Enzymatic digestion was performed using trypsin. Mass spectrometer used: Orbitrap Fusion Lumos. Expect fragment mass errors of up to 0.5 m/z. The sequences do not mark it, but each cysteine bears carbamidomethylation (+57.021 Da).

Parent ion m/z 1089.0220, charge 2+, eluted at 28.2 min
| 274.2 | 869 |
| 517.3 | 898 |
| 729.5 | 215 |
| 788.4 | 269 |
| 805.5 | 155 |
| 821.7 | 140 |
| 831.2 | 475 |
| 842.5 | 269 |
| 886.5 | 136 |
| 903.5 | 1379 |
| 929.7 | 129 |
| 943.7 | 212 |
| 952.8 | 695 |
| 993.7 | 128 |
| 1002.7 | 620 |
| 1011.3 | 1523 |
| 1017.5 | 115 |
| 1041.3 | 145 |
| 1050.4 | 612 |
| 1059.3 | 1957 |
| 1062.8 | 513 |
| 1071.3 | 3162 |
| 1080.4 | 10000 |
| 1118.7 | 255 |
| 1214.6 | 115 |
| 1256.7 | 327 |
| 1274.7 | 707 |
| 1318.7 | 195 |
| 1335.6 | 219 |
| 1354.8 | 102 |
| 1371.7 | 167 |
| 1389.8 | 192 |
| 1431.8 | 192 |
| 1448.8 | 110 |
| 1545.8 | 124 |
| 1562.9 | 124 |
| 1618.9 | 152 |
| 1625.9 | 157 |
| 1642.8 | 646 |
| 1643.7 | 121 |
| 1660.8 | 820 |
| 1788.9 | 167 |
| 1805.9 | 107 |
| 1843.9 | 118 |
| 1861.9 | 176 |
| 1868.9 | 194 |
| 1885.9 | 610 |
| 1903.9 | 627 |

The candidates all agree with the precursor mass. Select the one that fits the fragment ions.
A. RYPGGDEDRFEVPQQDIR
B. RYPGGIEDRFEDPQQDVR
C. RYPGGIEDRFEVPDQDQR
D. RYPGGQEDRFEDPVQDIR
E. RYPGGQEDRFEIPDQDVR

Which one? E, RYPGGQEDRFEIPDQDVR. Count the b and y ions that match: 2 for A, 9 for B, 2 for C, 10 for D and 20 for E.

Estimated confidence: 0.99
Ions assigned: 274.2 -> y2, 517.3 -> y4, 729.5 -> y6, 842.5 -> y7, 1118.7 -> y9, 1274.7 -> y10, 1011.3 -> y17^2+, 788.4 -> b7, 903.5 -> b8, 1335.6 -> b11, 1545.8 -> b13, 1660.8 -> b14, 831.2 -> b14^2+, 1788.9 -> b15, 1903.9 -> b16, 1256.7 -> y10-H2O, 1371.7 -> y11-H2O, 1318.7 -> b11-NH3, 1431.8 -> b12-NH3, 1642.8 -> b14-H2O, 1885.9 -> b16-H2O, 1080.4 -> precursor-H2O^2+